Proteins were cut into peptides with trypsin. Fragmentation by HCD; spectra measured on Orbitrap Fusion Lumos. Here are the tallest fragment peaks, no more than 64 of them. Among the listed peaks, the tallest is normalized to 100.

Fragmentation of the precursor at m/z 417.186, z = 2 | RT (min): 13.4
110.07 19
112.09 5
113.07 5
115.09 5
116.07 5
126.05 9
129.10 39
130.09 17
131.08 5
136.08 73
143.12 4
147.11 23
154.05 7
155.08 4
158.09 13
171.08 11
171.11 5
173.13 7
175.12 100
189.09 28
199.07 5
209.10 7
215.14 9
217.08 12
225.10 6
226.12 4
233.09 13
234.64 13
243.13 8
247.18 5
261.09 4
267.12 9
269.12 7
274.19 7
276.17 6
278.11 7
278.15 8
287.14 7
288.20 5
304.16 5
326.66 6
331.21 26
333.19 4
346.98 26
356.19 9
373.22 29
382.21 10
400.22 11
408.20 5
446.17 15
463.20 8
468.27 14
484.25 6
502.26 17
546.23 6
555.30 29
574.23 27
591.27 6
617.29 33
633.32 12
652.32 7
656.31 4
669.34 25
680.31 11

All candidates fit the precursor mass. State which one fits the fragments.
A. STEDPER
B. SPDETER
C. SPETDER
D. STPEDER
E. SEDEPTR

E.

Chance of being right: 0.98
Identified fragments: 175.12 [y1] | 617.29 [y5] | 373.22 [y3] | 189.09 [a2] | 502.26 [y4] | 158.09 [y1-NH3] | 217.08 [b2] | 356.19 [y3-NH3] | 276.17 [y2] | 484.25 [y4-H2O] | 112.09 [imm R-NH3] | 199.07 [b2-H2O]